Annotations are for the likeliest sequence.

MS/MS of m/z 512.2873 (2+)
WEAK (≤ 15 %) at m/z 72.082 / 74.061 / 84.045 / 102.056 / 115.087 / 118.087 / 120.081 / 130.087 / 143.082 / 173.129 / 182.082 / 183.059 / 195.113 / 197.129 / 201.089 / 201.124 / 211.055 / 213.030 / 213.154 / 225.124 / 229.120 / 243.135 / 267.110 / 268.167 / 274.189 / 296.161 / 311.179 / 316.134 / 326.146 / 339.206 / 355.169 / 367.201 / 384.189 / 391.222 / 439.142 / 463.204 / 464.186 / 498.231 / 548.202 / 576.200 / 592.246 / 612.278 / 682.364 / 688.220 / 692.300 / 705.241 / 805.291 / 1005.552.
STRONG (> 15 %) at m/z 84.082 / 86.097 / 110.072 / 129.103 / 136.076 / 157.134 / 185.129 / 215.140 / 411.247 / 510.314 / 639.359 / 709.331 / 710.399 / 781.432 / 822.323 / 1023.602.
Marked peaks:
m/z 72.08: imm. V
m/z 84.05: imm. E-H2O
m/z 86.10: imm. L/I
m/z 102.06: a(1)
m/z 110.07: imm. H
m/z 118.09: y(1)
m/z 215.14: a(2)
m/z 225.12: b(2)-H2O
m/z 243.14: b(2)
m/z 274.19: y(2)
m/z 296.16: b(3)-H2O
m/z 311.18: y(5)-H2O 2+
m/z 367.20: b(4)-H2O
m/z 391.22: y(7) 2+
m/z 411.25: y(3)
m/z 510.31: y(4)
m/z 639.36: y(5)
m/z 710.40: y(6)
m/z 781.43: y(7)
Peptide: ELAAEVHRV 90%
Elemental formula: C44H74N14O14 | Monoisotopic mass: 1022.5509 Da | Intensity explained: 40% | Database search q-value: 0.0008 | Protein's organism: Homo sapiens | Precursor neutral mass: 1022.560 Da

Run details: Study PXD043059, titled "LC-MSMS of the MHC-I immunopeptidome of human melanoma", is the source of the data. The sample comes from Homo sapiens. Sample details: extract: MHC class I immunoprecipitated peptides. The peptides were measured without protease digestion. Instrument = orbitrap.